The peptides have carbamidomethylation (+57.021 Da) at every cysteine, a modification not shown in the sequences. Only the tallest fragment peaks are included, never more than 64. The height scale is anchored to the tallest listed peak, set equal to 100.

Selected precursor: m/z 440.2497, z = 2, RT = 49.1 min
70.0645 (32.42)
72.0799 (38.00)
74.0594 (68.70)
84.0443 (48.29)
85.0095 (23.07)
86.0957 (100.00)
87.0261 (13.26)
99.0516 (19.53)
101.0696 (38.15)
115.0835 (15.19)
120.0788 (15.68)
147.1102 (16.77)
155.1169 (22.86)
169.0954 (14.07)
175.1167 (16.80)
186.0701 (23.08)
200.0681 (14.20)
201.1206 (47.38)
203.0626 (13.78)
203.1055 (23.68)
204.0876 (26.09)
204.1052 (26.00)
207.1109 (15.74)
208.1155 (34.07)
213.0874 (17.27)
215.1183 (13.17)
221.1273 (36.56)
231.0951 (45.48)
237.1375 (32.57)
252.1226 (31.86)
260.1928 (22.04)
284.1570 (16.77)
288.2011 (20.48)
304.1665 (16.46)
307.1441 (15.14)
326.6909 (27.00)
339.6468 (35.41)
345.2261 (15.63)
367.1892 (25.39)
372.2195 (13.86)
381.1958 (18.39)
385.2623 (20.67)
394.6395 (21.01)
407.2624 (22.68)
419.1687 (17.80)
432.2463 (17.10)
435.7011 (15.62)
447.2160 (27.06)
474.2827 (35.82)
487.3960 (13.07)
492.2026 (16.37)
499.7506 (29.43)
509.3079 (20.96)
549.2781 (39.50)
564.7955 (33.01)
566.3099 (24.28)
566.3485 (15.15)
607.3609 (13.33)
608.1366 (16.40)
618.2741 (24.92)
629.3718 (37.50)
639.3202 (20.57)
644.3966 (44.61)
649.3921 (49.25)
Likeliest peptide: TEELFIK
Probability: 0.90
Lower-ranked matches: -
Modifications: none | Monoisotopic mass: 878.4749 Da | Intensity explained: 25% | Cleavages seen: 4 of 6 | Protein match: DUF58 domain-containing protein (HFX_1264, I3R417) | Order taken from the database: T1-E2, E3-L4
Ion assignments: {"86.10": "imm(L/I)", "74.06": "a1", "649.39": "y5", "84.04": "imm(E-H2O)", "231.10": "b2", "203.11": "a2", "407.26": "y3", "260.19": "y2", "213.09": "b2-H2O", "147.11": "y1", "120.08": "imm(F)"}

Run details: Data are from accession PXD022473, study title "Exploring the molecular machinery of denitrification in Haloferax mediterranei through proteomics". The biological source of the sample is Haloferax mediterranei ATCC 33500. Recorded for this sample: strain: R-4 (ATCC 33500); material: membrane fraction (detergent micelles); genotype: wild type; treatment: anaerobic with 50 mM nitrate (denitrifying); time: 6 days anaerobic incubation; medium: 20% salt water with 0.5% yeast extract; extract: Triton X-100 solubilised membrane proteins; method: reversed-phase peptide LC, positive ESI QTOF, Auto MS/MS. Proteins were proteolysed with trypsin. The fragmentation method was CID.